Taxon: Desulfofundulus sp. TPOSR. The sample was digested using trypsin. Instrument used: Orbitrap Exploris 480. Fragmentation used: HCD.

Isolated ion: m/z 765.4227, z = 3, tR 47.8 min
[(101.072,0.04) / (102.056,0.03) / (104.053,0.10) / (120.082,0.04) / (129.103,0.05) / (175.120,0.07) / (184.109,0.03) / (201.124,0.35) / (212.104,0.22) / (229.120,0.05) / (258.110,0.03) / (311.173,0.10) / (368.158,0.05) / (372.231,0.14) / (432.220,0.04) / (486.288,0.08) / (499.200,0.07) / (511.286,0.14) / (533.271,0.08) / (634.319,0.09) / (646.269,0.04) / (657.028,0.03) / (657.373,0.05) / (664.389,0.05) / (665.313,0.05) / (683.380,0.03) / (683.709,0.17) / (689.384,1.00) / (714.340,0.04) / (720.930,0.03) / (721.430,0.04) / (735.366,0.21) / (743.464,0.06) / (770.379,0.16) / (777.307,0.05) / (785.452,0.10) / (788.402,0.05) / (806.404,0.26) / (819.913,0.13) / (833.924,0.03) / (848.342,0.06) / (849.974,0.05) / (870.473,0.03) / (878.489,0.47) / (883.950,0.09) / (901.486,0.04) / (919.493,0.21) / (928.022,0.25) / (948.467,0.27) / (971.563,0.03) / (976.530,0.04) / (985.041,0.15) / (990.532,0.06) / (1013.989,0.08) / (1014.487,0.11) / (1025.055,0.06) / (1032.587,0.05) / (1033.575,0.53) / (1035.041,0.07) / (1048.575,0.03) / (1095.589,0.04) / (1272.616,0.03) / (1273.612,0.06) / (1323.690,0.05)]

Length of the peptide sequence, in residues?
A total of 20 residues.

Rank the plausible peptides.
DIPNVGEEILKDLDERGIIR (prob. 99%)

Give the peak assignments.
y18³⁺ 689.384, y18²⁺ 1033.575, y15²⁺ 878.489, a2 201.124, y16²⁺ 928.022, y16-NH3²⁺ 919.493, y17²⁺ 985.041, y6²⁺ 372.231, internal PNV 311.173, y13²⁺ 785.452, y8²⁺ 486.288, y1 175.120, y18-NH3²⁺ 1025.055, y6 743.464, y14²⁺ 849.974, b2 229.120, b12 1323.690, y11²⁺ 664.389, y17-NH3²⁺ 976.530, y12²⁺ 13C 721.430, y12²⁺ 720.930, y8 971.563, imm E 102.056, y17³⁺ 657.028